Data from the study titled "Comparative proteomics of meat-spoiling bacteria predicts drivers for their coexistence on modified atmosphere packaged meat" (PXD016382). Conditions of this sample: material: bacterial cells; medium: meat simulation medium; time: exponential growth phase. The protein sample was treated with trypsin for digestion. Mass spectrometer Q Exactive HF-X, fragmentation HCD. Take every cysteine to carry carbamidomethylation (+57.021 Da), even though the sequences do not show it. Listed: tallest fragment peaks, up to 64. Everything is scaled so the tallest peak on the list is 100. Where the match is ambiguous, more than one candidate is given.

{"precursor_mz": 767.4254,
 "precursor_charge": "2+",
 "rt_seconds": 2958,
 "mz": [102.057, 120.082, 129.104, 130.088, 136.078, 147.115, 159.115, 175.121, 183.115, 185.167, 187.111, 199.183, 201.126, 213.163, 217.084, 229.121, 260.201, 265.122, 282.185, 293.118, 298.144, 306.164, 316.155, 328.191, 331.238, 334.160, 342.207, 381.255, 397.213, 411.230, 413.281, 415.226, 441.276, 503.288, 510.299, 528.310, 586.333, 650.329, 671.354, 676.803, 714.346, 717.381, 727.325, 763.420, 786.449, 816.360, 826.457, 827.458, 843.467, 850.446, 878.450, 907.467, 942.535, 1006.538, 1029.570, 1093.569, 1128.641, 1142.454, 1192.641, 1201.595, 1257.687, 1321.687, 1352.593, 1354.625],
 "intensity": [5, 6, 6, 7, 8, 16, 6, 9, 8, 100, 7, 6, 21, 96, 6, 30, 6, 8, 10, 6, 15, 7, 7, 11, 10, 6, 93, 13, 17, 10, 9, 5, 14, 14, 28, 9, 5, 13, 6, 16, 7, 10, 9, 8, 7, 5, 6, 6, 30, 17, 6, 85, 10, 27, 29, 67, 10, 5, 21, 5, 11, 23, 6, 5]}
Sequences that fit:
1) IVEVSVGSLM(+15.99)GDAIK (confident)
Mods: oxidation on M10
Chemical formula: C66H116N16O23S
Calculated mass: 1532.8120 Da
Precursor error: +15.8 ppm
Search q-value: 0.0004
Protein match: Ribose-phosphate pyrophosphokinase (prs, A0A2R8A412)
Protein positions: 292-306
Organism: Carnobacterium divergens
Residues whose order the peaks leave open: I1-V2, S8-L9, G11-D12
Peak identities: 147.12 (y1) | 260.20 (y2) | 331.24 (y3) | 503.29 (y5) | 650.33 (y6) | 850.45 (y8) | 907.47 (y9) | 1006.54 (y10) | 1093.57 (y11) | 1192.64 (y12) | 1321.69 (y13) | 213.16 (b2) | 342.21 (b3) | 441.28 (b4) | 528.31 (b5) | 129.10 (y1-H2O) | 130.09 (y1-NH3) | 786.45 (y8-CH4SO) | 843.47 (y9-CH4SO) | 942.54 (y10-CH4SO) | 1029.57 (y11-CH4SO) | 1128.64 (y12-CH4SO) | 1257.69 (y13-CH4SO) | 510.30 (b5-H2O) | 185.17 (a2) | 413.28 (a4) | 159.12 (internal VS-CO) | 183.12 (internal SL-H2O) | 187.11 (internal VS) | 201.13 (internal SL) | 229.12 (internal VE) | 298.14 (internal EVS-H2O) | 316.16 (internal EVS) | 328.19 (internal VEV) | 415.23 (internal VEVS) | 102.06 (immonium E)